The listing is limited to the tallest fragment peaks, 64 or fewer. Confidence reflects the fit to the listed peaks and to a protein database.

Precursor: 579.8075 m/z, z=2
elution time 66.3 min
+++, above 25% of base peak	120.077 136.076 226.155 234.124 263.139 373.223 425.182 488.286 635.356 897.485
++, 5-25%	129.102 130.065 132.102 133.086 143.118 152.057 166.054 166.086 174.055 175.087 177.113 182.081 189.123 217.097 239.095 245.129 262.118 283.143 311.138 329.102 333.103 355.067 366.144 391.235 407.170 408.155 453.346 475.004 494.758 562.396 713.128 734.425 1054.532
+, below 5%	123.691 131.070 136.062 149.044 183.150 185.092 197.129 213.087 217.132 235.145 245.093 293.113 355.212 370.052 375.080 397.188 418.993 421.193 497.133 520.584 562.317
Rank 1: NFYVFPKPF
Conf.: 0.99
Mods: none
Calculated monoisotopic mass: 1157.5910 Da
Intensity explained: 65%
Bonds covered: 7 of 8
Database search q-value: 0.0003
Protein match: Poly(A)-specific ribonuclease PARN (PARN, O95453)
Taxon: Homo sapiens
Order not shown by the fragments: N1-F2
Explained peaks:
166.086  y_1
263.139  y_2
391.235  y_3
488.286  y_4
635.356  y_5
734.425  y_6
897.485  y_7
262.118  b_2
425.182  b_3
245.129  y_2-H2O
373.223  y_3-H2O
245.093  b_2-NH3
407.170  b_3-H2O
408.155  b_3-NH3
234.124  a_2
397.188  a_3
226.155  internal PK
283.143  internal FY-CO
311.138  internal FY
136.076  imm Y

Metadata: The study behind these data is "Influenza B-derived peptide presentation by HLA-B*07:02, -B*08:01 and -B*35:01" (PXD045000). The material is from Homo sapiens. The sample: strain: C1R.B*35:01; material: B-lymphoblastoid cells; genotype: transfected with HLA-B*35:01; treatment: uninfected; extract: HLA class I peptides immunopurified with W6/32 antibody; fraction: pool 8. No protease step here; the peptides were measured undigested. What were the spectra measured on? Q Exactive.